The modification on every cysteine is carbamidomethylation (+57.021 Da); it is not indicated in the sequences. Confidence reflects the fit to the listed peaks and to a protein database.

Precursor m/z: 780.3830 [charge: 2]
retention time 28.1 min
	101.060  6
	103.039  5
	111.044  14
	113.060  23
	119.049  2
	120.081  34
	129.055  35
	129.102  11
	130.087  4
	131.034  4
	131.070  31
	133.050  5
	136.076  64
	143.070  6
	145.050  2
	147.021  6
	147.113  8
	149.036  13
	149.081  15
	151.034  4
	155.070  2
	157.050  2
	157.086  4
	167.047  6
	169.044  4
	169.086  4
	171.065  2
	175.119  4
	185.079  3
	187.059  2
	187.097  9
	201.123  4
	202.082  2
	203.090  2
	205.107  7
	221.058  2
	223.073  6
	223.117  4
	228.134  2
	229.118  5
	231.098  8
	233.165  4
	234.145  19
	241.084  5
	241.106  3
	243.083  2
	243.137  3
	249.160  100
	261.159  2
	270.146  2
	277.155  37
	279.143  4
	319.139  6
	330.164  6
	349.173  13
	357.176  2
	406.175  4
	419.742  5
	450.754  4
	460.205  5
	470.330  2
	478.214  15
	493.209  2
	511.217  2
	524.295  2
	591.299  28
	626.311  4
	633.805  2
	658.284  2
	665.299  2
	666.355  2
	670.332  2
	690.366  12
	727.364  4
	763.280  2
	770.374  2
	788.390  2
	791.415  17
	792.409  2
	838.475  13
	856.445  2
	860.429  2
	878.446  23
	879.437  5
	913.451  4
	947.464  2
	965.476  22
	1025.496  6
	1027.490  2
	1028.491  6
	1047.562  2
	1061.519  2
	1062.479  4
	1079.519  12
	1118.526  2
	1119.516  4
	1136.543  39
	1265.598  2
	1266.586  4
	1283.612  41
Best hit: YLFGNSSTVLEDSK [99%]
Molecular formula: C69H106N16O25; Calculated mass: 1558.7515 Da; Share of listed intensity explained: 60%; Cleavages seen: 12 of 13; From protein: Serum amyloid A-4 protein (SAA4, P35542); Organism: Homo sapiens; Residues the ladder does not order: Y1-L2
Peak identities:
| m/z | ion |
|---|---|
| 120.081 | Imm-F |
| 129.102 | y1-H2O |
| 130.087 | y1-NH3 |
| 136.076 | Imm-Y |
| 147.113 | y1 |
| 201.123 | int TV |
| 202.082 | int NS |
| 233.165 | int LF-CO |
| 234.145 | y2 |
| 249.160 | a2 |
| 261.159 | int LF |
| 277.155 | b2 |
| 319.139 | int FGN |
| 349.173 | y3 |
| 406.175 | int FGNS |
| 460.205 | y4-H2O |
| 478.214 | y4 |
| 591.299 | y5 |
| 665.299 | b6-NH3 |
| 690.366 | y6 |
| 791.415 | y7 |
| 860.429 | y8-H2O |
| 878.446 | y8 |
| 947.464 | y9-H2O |
| 965.476 | y9 |
| 1061.519 | y10-H2O |
| 1079.519 | y10 |
| 1118.526 | y11-H2O |
| 1119.516 | y11-NH3 |
| 1136.543 | y11 |
| 1265.598 | y12-H2O |
| 1266.586 | y12-NH3 |
| 1283.612 | y12 |

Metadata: Sample from Homo sapiens. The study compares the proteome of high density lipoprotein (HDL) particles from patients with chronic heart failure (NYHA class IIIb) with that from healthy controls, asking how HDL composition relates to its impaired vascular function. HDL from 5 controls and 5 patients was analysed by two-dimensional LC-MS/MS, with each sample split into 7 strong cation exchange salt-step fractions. Experimental condition: material: high density lipoprotein (HDL) particles; clinical group: chronic heart failure, NYHA class IIIb; fraction: SCX salt step 10 mM; method: 2D SCX/RP LC-MS/MS, Q Exactive. Fragmentation method: HCD.